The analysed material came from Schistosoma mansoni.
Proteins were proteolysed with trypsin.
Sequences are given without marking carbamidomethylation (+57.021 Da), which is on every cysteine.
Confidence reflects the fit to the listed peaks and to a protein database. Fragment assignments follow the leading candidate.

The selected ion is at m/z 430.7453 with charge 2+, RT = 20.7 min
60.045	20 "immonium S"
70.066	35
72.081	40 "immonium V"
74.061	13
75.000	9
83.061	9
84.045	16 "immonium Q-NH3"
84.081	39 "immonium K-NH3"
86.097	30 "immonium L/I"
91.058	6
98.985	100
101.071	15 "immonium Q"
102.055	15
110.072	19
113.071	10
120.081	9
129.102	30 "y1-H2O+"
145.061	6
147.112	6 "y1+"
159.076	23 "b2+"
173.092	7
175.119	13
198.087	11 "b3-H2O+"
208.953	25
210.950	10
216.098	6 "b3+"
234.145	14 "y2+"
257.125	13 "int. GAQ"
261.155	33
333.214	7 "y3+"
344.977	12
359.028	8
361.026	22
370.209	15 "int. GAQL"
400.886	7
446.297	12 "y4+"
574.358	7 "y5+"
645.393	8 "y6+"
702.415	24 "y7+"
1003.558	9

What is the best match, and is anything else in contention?
1) ASGAQLVSK (0.99)

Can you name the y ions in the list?
y1, y2, y3, y4, y5, y6 and y7.

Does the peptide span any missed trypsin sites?
None.

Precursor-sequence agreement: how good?
Theory gives m/z 430.7454; the error is then -0.3 ppm.

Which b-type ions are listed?
b2 and b3.